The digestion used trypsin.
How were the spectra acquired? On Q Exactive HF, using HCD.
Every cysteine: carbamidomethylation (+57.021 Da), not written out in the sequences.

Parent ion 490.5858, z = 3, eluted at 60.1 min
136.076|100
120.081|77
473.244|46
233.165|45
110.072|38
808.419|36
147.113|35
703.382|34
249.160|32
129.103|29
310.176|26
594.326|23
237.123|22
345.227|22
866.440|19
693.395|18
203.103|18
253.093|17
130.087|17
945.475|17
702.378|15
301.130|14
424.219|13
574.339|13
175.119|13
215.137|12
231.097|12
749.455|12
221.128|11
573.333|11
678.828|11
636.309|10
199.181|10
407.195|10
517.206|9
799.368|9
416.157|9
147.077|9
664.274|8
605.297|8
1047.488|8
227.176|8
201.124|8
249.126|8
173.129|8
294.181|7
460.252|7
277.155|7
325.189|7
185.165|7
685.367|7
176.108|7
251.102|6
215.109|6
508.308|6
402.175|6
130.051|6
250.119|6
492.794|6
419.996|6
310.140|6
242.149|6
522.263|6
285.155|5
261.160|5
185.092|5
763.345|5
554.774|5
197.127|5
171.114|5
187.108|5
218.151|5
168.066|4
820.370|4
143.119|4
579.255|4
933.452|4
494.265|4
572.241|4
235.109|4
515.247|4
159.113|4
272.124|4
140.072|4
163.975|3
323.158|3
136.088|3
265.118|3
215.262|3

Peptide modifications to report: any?
No.

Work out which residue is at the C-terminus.
Lysine, K.

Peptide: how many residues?
Residues: 12.

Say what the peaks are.
147.113: y1 | 310.176: y2 | 424.219: y3 | 594.326: y5 | 693.395: y6 | 808.419: y7 | 945.475: y8 | 473.244: y8^2+ | 554.774: y9^2+ | 605.297: y10^2+ | 678.828: y11^2+ | 261.160: b2 | 933.452: b8 | 129.103: y1-H2O | 130.087: y1-NH3 | 147.077: y2-NH3^2+ | 407.195: y3-NH3 | 233.165: a2 | 143.119: internal-GL-CO | 171.114: internal-GL | 237.123: internal-TY-CO | 253.093: internal-HD | 265.118: internal-TY | 272.124: internal-DVG | 285.155: internal-GLN | 301.130: internal-YH | 402.175: internal-TYH | 416.157: internal-YHD | 517.206: internal-TYHD | 110.072: imm H | 120.081: imm F | 136.076: imm Y

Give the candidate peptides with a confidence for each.
IFTYHDVGLNYK, probability 99%

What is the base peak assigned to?
It is imm Y at m/z 136.076: the immonium ion of tyrosine.